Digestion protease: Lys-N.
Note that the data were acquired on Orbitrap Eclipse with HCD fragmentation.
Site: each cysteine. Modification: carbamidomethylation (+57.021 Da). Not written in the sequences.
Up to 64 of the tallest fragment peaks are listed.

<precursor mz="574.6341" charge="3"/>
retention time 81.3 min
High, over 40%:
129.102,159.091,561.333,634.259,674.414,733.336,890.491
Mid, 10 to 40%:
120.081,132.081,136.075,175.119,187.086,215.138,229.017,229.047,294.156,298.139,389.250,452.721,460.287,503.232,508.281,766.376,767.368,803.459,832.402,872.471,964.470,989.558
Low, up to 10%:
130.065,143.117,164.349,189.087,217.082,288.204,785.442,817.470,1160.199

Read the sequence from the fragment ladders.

The 3+ precursor ion, m/z 574.6341, has neutral mass 1720.880 Da.

y series | from C-terminus | start H2O + H+ (19.018):
y1 175.119: +156.101 = R
y2 288.204: +113.085 = L/I
y3 389.250: +101.046 = T
y4 460.287: +71.037 = A
y5 561.333: +101.046 = T
y6 674.414: +113.081 = L/I
y7 803.459: +129.045 = E
y8 890.491: +87.032 = S
y9 989.558: +99.067 = V
From the last y ion up to MH+: 732.33 = unidentified residues

With a proton (1.007) as the starting point, the b ladder from the N-terminus reads:
b? 503.232: +502.225 = unidentified residues
b? 733.336: +230.104 = perhaps E + T, or M + V (order unknown)
b? 832.402: +99.066 = V

Sequence with mass gaps: <gap 502.225><gap 230.104>VSELTATLR. L = Leu or Ile.

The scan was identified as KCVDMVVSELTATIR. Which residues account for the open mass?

The gap of 502.225 is KC(+57.02)VD, calculated 502.221.
The gap of 230.104 is MV, calculated 230.109.
The whole peptide comes to 1720.885 Da, against 1720.880 measured.

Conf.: secure
Matched peaks: y5 at 561.333 | b6 at 733.336 | y8 at 890.491 | y6 at 674.414 | y4 at 460.287 | y7 at 803.459 | y3 at 389.250 | b4 at 503.232 | y1 at 175.119 | y9 at 989.558 | b7 at 832.402 | internal LT at 215.138 | y7-H2O at 785.442 | y2 at 288.204 | internal SE-CO at 189.087 | internal SE at 217.082